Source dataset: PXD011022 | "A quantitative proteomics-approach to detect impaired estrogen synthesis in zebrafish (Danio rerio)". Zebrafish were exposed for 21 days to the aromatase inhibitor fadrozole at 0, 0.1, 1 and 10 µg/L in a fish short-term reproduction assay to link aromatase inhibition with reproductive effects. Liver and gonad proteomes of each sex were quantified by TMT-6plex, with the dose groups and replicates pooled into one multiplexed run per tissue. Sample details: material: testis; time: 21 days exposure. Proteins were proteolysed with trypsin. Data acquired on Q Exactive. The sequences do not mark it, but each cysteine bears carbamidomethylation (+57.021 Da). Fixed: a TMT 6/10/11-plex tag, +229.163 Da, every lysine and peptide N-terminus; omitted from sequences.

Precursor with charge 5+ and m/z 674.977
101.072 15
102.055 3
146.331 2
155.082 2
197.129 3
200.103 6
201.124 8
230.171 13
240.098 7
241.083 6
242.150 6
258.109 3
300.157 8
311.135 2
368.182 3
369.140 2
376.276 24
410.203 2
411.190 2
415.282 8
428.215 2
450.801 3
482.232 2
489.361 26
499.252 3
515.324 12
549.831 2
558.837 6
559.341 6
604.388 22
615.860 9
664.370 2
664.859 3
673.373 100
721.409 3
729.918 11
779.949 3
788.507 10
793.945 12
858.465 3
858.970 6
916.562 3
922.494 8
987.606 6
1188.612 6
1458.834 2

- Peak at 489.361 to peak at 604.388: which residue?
  The separation is 115.027, consistent with aspartate (D) at residue mass 115.027.

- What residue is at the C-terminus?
  Lysine (K)

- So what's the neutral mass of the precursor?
  3369.849 Da, calculated as (m/z − 1.00728) × 5.

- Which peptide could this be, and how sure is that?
  KLEAESNDLQEQIADLQAQIADLK (almost certain, 99%)

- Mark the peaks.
  673.373 [b8^2+], 489.361 [y2], 376.276 [y1], 604.388 [y3], 101.072 [imm(Q)], 230.171 [whole tag], 515.324 [b5^2+], 793.945 [b10^2+], 729.918 [b9^2+], 788.507 [y5], 615.860 [b7^2+], 922.494 [b12^2+], 300.157 [int. IAD], 415.282 [b3^2+], 240.098 [int. QE-18], 200.103 [int. QA], 858.970 [b11^2+ 13C], 987.606 [y7], 559.341 [b6^2+ 13C], 558.837 [b6^2+], 242.150 [int. LQ], 258.109 [int. QE], 450.801 [b4^2+], 664.859 [b8-17^2+], 858.465 [b11^2+], 721.409 [b9-17^2+], 499.252 [int. LQEQ], 102.055 [imm(E)], 916.562 [y6], 1458.834 [b9], 664.370 [b8-18^2+], 428.215 [int. QIAD], 549.831 [b6-18^2+]

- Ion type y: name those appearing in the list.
  y1, y2, y3, y5, y6 and y7.